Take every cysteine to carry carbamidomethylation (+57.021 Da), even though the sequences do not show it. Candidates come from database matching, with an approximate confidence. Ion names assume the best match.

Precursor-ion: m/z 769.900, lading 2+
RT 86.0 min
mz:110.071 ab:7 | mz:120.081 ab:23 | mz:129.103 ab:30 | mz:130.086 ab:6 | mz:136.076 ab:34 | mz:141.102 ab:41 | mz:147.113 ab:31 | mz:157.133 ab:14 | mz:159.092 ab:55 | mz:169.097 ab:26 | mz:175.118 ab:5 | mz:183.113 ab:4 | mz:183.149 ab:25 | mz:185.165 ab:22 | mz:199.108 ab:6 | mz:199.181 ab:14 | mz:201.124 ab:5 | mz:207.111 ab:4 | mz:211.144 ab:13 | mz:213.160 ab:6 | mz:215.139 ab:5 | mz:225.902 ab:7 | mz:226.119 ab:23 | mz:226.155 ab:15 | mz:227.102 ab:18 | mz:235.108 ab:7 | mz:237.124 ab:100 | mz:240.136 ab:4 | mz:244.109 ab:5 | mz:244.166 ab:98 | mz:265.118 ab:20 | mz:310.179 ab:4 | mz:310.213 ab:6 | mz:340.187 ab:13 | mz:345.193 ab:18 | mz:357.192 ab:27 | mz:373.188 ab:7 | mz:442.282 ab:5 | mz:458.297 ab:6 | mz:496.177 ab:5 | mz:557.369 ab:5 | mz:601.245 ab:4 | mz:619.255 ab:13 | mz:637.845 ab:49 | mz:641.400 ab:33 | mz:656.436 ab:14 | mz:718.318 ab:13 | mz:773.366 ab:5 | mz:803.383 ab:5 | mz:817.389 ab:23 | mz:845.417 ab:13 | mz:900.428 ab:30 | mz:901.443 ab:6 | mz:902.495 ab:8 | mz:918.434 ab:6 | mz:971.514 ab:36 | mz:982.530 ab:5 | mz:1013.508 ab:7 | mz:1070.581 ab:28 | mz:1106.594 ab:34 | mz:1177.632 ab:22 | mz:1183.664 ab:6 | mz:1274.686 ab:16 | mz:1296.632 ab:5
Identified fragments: 120.081 = immonium F, 129.103 = y1-H2O+, 130.086 = y1-NH3+, 136.076 = immonium Y, 141.102 = internal-PA-CO, 147.113 = y1+, 169.097 = internal-PA, 183.113 = internal-VT-H2O, 183.149 = internal-IP-CO, 201.124 = internal-VT, 211.144 = internal-IP, 215.139 = internal-TI, 226.119 = internal-PAG, 226.155 = y2-H2O+, 237.124 = a2+, 244.166 = y2+, 265.118 = b2+, 373.188 = internal-PAGF, 458.297 = y4+, 557.369 = y5+, 619.255 = internal-PAGFMD, 637.845 = y12++, 656.436 = y6+, 902.495 = y8+, 1106.594 = y10+, 1177.632 = y11+, 1274.686 = y12+
Rank 1: TYPAGFMDVVTIPK
Est. probability: 99%
Modifications: none | Elemental formula: C72H111N15O20S | Calculated monoisotopic mass: 1537.7851 Da | Backbone bonds with an ion: 9 of 13 | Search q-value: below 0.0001 | Protein match: 40S ribosomal protein S4 (A0A3Q7F1W7) | Measured neutral mass: 1537.785 Da | Order taken from the database: T1-Y2, G5-F6, M7-D8, T11-I12
Likely interfering peptide: LGWLVTNDPNGILK (2+, m/z 770.43): 357.192 = b3+, 641.400 = y6+, 971.514 = y9+, 1070.581 = y10+, 1183.664 = y11+

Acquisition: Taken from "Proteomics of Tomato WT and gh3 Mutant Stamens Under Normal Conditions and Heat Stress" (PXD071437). organism=Solanum lycopersicum. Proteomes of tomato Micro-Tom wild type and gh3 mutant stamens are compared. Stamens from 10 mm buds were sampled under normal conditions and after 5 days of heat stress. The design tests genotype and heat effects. Sample details: strain: Micro-Tom; material: stamens from 10 mm floral buds. Protease used: trypsin. Instrument for these spectra: Q Exactive.